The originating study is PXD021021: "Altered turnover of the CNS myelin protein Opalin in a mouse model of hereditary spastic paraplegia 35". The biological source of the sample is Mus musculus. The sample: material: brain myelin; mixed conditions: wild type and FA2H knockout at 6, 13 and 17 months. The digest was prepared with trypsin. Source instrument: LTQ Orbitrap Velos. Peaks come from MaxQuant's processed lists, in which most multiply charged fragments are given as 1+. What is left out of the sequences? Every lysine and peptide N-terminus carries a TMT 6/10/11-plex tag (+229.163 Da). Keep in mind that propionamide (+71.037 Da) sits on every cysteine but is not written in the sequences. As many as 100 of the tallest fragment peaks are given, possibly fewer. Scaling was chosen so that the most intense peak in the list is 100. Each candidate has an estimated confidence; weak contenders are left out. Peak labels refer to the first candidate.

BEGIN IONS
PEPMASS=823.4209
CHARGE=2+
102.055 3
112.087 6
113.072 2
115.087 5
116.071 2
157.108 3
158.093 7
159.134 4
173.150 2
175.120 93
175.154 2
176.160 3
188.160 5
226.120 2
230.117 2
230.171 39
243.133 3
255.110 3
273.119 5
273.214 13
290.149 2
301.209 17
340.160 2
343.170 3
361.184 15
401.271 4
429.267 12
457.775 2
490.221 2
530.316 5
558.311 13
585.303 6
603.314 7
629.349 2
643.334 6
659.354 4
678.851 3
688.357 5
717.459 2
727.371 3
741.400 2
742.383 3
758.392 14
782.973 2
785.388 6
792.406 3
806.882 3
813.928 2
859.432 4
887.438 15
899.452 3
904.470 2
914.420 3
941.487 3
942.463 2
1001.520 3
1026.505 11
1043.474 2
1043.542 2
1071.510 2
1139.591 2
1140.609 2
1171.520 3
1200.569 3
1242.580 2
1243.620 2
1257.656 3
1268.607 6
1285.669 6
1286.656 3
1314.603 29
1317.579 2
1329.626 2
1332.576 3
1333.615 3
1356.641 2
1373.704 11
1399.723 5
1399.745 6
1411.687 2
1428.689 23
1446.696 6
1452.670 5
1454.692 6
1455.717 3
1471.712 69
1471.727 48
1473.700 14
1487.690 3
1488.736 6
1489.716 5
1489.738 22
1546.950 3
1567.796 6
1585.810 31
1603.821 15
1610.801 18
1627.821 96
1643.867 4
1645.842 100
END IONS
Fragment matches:
Imm-E: 102.06
Imm-R-NH3: 112.09
y1-H2O: 157.11
y1-NH3: 158.09
y1: 175.12
whole tag: 230.17
y2-NH3: 273.12
a1: 273.21
y2: 290.15
b1: 301.21
y3-H2O: 343.17
y3: 361.18
a2: 401.27
b2: 429.27
y4: 490.22
a3: 530.32
b3: 558.31
y5-H2O: 585.30
y5: 603.31
b9++: 643.33
b10++: 678.85
b11-H2O++: 727.37
y6-H2O: 741.40
y6-NH3: 742.38
b5: 758.39
b6: 887.44
y8-H2O: 941.49
y8-NH3: 942.46
b7-NH3: 1026.51
b7: 1043.54
y9-NH3: 1071.51
b8-NH3: 1139.59
y10-NH3: 1200.57
b9: 1285.67
b11-NH3: 1454.69
b11: 1471.73
prec: 1645.84
Proposed peptide: AQEEAERLEADR, 0.99
Modifications: only the fixed ones; Chemical formula: C64[13C]4H113N20[15N]O26; Calculated mass: 1644.8270 Da; Mass error: +0.1 ppm; Share of listed intensity explained: 49%; Bonds covered: 10 of 11; Protein: Ezrin (Ezr, P26040); Organism: Mus musculus; Order taken from the database: E4-A5